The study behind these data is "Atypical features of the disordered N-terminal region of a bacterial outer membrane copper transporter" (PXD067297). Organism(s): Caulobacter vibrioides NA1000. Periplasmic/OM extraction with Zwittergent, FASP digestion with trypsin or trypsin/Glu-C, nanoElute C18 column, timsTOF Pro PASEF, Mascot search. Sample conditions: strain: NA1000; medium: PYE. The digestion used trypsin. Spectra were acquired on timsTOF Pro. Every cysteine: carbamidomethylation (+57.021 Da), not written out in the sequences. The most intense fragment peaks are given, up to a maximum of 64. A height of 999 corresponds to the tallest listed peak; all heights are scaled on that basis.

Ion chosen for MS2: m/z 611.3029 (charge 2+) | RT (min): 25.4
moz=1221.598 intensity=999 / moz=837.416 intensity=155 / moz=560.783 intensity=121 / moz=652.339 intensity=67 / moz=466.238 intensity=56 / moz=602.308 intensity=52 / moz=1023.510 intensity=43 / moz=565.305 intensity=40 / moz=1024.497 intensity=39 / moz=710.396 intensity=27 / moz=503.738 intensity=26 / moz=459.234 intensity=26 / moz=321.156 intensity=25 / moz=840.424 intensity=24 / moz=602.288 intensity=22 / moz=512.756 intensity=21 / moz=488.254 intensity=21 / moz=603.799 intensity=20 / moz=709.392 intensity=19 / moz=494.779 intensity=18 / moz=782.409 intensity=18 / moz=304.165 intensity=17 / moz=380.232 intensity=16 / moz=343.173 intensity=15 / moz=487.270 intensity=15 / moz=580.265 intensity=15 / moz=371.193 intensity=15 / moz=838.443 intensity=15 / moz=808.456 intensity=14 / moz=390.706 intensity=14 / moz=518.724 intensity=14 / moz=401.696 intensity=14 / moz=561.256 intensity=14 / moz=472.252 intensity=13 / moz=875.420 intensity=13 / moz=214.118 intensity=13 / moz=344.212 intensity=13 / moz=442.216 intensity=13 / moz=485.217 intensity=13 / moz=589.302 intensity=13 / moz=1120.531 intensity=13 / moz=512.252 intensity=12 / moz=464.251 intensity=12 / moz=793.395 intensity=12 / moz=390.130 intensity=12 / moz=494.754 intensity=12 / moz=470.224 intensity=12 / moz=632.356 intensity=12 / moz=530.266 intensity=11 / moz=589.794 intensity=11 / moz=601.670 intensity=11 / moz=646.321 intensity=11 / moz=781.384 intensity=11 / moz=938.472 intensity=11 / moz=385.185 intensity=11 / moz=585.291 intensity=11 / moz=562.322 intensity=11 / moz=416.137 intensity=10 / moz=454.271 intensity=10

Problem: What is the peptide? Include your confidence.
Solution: TPWGQSVGAYR (0.99)

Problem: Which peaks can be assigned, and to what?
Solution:
321.156 y2-NH3
385.185 b3
390.706 y7++
442.216 b4
466.238 y4
503.738 y9-NH3++
512.252 y9++
560.783 y10++
565.305 y5
602.308 precursor-H2O++
652.339 y6
837.416 y8
1023.510 y9
1120.531 y10
1221.598 precursor

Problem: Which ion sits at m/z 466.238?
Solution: The ion y4 accounts for m/z 466.238: the last 4 residues (GAYR), charge 1+.

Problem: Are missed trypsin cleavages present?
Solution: Count: 0.

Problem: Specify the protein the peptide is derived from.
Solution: TonB-dependent receptor (CCNA_01047, A0A0H3C715), residues 817 to 827.

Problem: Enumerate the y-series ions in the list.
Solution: y4, y5, y6, y7, y8, y9 and y10.